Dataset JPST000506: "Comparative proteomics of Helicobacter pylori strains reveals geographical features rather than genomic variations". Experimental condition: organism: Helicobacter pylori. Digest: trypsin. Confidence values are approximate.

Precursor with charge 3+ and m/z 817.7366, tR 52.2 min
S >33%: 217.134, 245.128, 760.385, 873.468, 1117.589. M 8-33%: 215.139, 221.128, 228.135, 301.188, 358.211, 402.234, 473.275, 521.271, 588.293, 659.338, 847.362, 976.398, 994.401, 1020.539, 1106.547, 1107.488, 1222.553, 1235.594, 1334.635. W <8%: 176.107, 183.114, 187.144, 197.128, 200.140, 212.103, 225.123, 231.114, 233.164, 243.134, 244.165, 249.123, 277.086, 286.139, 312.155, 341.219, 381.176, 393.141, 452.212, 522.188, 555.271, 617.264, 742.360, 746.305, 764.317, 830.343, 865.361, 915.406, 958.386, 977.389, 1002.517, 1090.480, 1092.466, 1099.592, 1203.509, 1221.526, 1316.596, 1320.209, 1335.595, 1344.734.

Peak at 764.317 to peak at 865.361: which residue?
Observed 101.044, residue mass 101.048, matched to threonine (T).

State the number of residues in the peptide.
Peptide length = 23 residues.

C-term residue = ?
Lysine, symbol K.

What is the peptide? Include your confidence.
ELSSAM(+15.99)ETEINLPFITADATGPK
Estimated confidence: 0.99
Next best: none found

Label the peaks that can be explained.
a_2 at 215.14, int(PF-CO) at 217.13, b_2-H2O at 225.12, y_5-H2O^2+ at 228.14, b_2 at 243.13, y_2 at 244.17, int(PF) at 245.13, int(M(+15.99)E) at 277.09, y_6-NH3^2+ at 286.14, y_3 at 301.19, b_3-H2O at 312.16, int(INL) at 341.22, int(LPF) at 358.21, int(SSAM(+15.99)) at 393.14, y_4 at 402.23, y_5 at 473.28, y_6 at 588.29, b_6-H2O at 617.26, y_7 at 659.34, b_7-H2O at 746.31, y_8 at 760.39, b_7 at 764.32, b_8-H2O at 847.36, b_8 at 865.36, y_9 at 873.47, b_9-H2O at 976.40, b_9 at 994.40, y_10-H2O at 1002.52, y_10 at 1020.54, y_11-H2O at 1099.59, b_10 at 1107.49, y_11 at 1117.59, b_11-H2O at 1203.51, b_11 at 1221.53, b_12-H2O at 1316.60, b_12 at 1334.64, y_13 at 1344.73

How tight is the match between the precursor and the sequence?
The m/z calculates to 817.7368, so the error is -0.3 ppm.

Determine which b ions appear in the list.
b2, b7, b8, b9, b10, b11 and b12.

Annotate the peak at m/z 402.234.
m/z 402.234 is due to y_4, that is, the last 4 residues (TGPK), charge 1+.